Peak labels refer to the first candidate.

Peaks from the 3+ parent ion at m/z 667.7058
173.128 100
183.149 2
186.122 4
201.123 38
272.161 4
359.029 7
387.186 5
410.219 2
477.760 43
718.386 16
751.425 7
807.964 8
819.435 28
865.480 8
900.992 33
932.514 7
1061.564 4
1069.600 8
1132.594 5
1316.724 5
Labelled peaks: 718.386 [y6]; 819.435 [y7 +T]; 410.219 [y7++]; 932.514 [y8 +L]; 1061.564 [y9 +E]; 1132.594 [y10 +A]; 1316.724 [y12 +AL]; 751.425 [y14++ +GK]; 807.964 [y15++ +I]; 865.480 [y16++ +D]; 900.992 [y17++ +A]; 201.123 [b2 +SL]; 272.161 [b3 +A]; 387.186 [b4 +D]; 1069.600 [b11]; 173.128 [a2]; 186.122 [int GK]
Interpretation: SLADIGKALAELTGWEAKK (99%)
PTMs: none; Theoretical neutral mass: 2000.0942 Da; Error: +0.7 ppm; Backbone bonds with an ion: 10 of 18; Organism: Pseudomonas putida

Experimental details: The sample comes from Pseudomonas putida KT2440. The sample: strain: PaW85 (KT2440 isogenic); material: whole cells; genotype: rluA deletion; medium: M9 glucose + casamino acids; time: mid-log phase. Protease for the digest: trypsin. Tandem mass spectra were obtained on LTQ Orbitrap XL.